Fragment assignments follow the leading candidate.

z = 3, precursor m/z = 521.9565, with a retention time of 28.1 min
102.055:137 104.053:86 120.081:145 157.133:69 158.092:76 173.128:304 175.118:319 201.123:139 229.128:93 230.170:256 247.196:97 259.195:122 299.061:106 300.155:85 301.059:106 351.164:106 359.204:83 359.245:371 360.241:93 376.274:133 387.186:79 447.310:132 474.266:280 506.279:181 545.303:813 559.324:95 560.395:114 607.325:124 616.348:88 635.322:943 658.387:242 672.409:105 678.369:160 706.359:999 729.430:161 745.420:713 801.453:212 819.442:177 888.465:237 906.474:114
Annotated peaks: [(706.359, "b4"), (635.322, "b3"), (545.303, "y5"), (745.420, "y7"), (175.118, "y1"), (173.128, "internal IS-CO"), (474.266, "y4"), (230.170, "intact tag"), (658.387, "y6"), (888.465, "b6-H2O"), (506.279, "b2"), (819.442, "b5"), (678.369, "a4"), (120.081, "imm. F"), (201.123, "internal IS"), (102.055, "imm. E"), (607.325, "a3"), (906.474, "b6"), (229.128, "y2-NH3"), (300.155, "internal IAD"), (387.186, "internal SIAD"), (158.092, "y1-NH3")]
Putative peptide: [TMT6plex]-EFEAISIADIAR
ID confidence: 0.99
Could also be: nothing close
Modifications: a TMT 6/10/11-plex tag on the N-terminus | Error: -1.9 ppm | Intensity explained: 74% | Backbone bonds with an ion: 8 of 11 | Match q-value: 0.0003 | Protein's organism: Qipengyuania flava | Precursor neutral mass: 1562.848 Da | Order not shown by the fragments: E1-F2, D9-A11

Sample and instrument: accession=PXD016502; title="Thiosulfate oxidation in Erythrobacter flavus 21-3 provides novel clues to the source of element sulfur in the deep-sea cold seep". Sample: Qipengyuania flava. Conditions of this sample: strain: 21-3; genome: CP032228; material: cells; genotype: wild type; medium: 2216E marine broth in artificial seawater. The proteins underwent trypsin digestion. Precursors were fragmented using HCD; instrument: Q Exactive Plus.